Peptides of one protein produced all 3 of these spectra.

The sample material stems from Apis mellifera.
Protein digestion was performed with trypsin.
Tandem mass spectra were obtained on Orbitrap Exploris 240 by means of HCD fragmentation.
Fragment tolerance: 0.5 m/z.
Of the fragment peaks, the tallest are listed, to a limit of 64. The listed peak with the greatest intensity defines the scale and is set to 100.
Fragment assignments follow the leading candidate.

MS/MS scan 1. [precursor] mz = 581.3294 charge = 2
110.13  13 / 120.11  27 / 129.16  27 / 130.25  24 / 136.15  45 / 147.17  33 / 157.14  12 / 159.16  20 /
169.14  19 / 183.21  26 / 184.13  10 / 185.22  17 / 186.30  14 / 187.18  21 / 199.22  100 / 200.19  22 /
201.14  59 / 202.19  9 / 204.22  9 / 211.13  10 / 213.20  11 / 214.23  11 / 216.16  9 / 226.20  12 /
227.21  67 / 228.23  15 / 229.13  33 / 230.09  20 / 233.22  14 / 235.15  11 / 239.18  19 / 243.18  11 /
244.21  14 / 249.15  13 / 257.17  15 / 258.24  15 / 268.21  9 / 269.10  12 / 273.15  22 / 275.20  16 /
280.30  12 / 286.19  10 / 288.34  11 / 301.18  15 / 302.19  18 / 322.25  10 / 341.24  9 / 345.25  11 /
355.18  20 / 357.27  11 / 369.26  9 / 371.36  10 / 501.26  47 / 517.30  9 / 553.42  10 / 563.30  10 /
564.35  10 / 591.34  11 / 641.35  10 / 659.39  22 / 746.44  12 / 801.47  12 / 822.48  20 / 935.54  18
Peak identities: 129.16 = y1-H2O+, 136.15 = imm Y, 147.17 = y1+, 199.22 = a2+, 227.21 = b2+, 257.17 = y2-H2O+, 275.20 = y2+, 322.25 = b3-H2O+, 501.26 = y4+, 641.35 = y6-H2O+, 659.39 = y6+, 822.48 = y7+, 935.54 = y8+
Best hit: ILLYGTPEQK
Est. probability: 0.99

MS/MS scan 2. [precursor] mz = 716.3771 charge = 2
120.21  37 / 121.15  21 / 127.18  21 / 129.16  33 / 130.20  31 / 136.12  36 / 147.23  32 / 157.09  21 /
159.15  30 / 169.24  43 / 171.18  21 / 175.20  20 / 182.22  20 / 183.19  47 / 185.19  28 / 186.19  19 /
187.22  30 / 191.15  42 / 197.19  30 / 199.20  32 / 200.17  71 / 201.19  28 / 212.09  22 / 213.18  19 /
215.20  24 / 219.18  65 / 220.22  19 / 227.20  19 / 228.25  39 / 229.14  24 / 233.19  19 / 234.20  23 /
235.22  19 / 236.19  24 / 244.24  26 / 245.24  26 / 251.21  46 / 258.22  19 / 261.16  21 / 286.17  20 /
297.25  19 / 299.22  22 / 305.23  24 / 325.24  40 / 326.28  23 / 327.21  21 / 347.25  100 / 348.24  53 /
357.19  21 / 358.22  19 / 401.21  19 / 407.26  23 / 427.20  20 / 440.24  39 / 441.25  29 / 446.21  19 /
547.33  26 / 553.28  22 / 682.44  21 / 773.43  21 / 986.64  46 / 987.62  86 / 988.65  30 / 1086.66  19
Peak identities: 129.16 = y1-H2O+, 147.23 = y1+, 191.15 = a2+, 219.18 = b2+, 305.23 = y3+, 347.25 = b3+, 446.21 = b4+, 547.33 = y5+, 773.43 = y7-NH3+, 986.64 = y9+
Best hit: FAQVPVQDLETGK
Est. probability: 0.99

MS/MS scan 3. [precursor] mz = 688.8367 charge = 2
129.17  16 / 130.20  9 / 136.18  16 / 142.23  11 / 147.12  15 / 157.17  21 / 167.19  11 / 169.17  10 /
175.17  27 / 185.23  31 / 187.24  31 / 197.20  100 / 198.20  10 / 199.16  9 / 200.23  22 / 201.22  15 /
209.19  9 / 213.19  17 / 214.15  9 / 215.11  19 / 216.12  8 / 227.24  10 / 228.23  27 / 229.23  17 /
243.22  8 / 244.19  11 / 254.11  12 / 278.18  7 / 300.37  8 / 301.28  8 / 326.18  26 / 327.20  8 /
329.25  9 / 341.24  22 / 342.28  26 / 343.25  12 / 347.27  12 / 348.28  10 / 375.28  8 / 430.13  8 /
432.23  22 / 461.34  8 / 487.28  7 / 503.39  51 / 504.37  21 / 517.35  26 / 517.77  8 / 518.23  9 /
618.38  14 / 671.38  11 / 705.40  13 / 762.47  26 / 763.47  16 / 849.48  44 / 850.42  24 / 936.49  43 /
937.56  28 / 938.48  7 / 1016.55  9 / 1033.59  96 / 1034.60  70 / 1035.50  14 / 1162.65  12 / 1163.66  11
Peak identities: 157.17 = y1-H2O+, 175.17 = y1+, 187.24 = a2+, 197.20 = b2-H2O+, 215.11 = b2+, 326.18 = b3-H2O+, 375.28 = y3+, 432.23 = y4+, 503.39 = y5+, 504.37 = y5+ iso1, 517.35 = y11++, 618.38 = y6+, 705.40 = y7+, 762.47 = y8+, 763.47 = y8+ iso1, 849.48 = y9+, 850.42 = y9+ iso1, 936.49 = y10+, 937.56 = y10+ iso1, 1016.55 = y11-NH3+, 1033.59 = y11+, 1034.60 = y11+ iso1, 1162.65 = y12+
Best hit: LTEPSSGSDAGSIR
Est. probability: 0.99

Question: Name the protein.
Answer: Very long-chain specific acyl-CoA dehydrogenase, mitochondrial (LOC412025, A0A7M7GP99).

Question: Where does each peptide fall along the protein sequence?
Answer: ILLYGTPEQK (169-178), LTEPSSGSDAGSIR (195-208), FAQVPVQDLETGK (241-253).

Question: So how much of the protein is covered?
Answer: Residues covered: 37; residues in the protein: 631; coverage: 6%.